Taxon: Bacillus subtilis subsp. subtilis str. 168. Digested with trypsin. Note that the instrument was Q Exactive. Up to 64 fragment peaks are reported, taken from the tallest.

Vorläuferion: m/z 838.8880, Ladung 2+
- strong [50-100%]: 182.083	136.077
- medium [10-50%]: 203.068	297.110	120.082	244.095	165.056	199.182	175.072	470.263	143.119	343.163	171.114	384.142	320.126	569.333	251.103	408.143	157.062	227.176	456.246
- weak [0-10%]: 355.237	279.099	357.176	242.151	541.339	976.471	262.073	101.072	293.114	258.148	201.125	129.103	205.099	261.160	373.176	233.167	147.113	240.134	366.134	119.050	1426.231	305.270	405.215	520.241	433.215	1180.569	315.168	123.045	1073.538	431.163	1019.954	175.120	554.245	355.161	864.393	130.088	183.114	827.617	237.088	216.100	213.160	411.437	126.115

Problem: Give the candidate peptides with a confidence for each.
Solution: LIQDVYEDFGLSDY (0.99)

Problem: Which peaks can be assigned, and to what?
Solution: y1 at 182.083; y2 at 297.110; y3 at 384.142; y5 at 554.245; b2 at 227.176; b3 at 355.237; b4 at 470.263; b5 at 569.333; b8 at 976.471; b10 at 1180.569; y2-H2O at 279.099; y3-H2O at 366.134; a2 at 199.182; a5 at 541.339; int(GL-CO) at 143.119; int(GL) at 171.114; int(SD-CO) at 175.072; int(LS-H2O) at 183.114; int(LS) at 201.125; int(SD) at 203.068; int(FG) at 205.099; int(QD-CO) at 216.100; int(GLS-H2O) at 240.134; int(IQ) at 242.151; int(QD) at 244.095; int(GLS) at 258.148; int(YE) at 293.114; int(DFG) at 320.126; int(QDV) at 343.163; int(IQD) at 357.176; int(GLSD) at 373.176; int(FGLS) at 405.215; int(YED) at 408.143; int(DFGL) at 433.215; int(IQDV) at 456.246; Imm-Q at 101.072; Imm-F at 120.082; Imm-Y at 136.077

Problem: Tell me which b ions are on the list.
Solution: b2, b3, b4, b5, b8 and b10.

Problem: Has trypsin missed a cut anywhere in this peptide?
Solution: There are none.

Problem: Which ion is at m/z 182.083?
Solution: The m/z 182.083 peak is y1, meaning the last residue (Y), charge 1+.